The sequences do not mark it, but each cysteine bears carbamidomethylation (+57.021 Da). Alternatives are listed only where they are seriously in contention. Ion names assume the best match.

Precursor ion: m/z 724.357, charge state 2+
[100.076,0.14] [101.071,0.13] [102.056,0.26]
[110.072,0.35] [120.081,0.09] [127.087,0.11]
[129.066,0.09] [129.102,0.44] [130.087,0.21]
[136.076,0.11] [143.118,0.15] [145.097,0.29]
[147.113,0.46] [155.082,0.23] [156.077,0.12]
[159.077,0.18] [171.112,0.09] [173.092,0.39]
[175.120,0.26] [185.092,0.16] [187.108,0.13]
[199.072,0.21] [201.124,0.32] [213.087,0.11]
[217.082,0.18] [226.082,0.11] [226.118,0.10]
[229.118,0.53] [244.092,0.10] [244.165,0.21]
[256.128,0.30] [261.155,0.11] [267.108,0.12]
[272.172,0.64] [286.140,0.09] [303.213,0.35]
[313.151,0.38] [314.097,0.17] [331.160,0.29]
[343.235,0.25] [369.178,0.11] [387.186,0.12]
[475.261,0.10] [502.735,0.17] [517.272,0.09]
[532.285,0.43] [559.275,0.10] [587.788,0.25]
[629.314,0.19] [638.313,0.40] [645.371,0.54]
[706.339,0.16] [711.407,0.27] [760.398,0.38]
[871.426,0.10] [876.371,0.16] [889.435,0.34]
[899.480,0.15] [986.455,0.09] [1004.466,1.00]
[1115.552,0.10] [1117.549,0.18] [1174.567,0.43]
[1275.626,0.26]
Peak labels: y1+ = 147.113 | y2+ = 303.213 | y4+ = 475.261 | y5+ = 532.285 | y6+ = 645.371 | y7+ = 760.398 | y8+ = 889.435 | y9+ = 1004.466 | y9++ = 502.735 | y10+ = 1117.549 | y11+ = 1174.567 | y11++ = 587.788 | y12+ = 1275.626 | y12++ = 638.313 | b2+ = 173.092 | b4+ = 331.160 | b6+ = 559.275 | y1-H2O+ = 129.102 | y1-NH3+ = 130.087 | y8-H2O+ = 871.426 | y9-H2O+ = 986.455 | y12-H2O++ = 629.314 | b2-H2O+ = 155.082 | b3-H2O+ = 256.128 | b4-H2O+ = 313.151 | a2+ = 145.097 | int. GI-CO = 143.118 | int. TG = 159.077 | int. GI = 171.112 | int. ID-CO = 201.124 | int. ID = 229.118 | int. GID = 286.140 | int. TGID = 387.186 | Imm-E = 102.056
Ranked matches:
1. ATTGIDEDLGGDRK (99%)
PTMs: none
Theoretical neutral mass: 1446.6951 Da
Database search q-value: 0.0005
Observed mass: 1446.699 Da

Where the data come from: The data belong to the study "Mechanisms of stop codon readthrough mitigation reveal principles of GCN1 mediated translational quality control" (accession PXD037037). The study's record names Caenorhabditis elegans and Homo sapiens. Enzymatic digestion was performed using trypsin. Fragmentation by HCD; spectra measured on Q Exactive HF.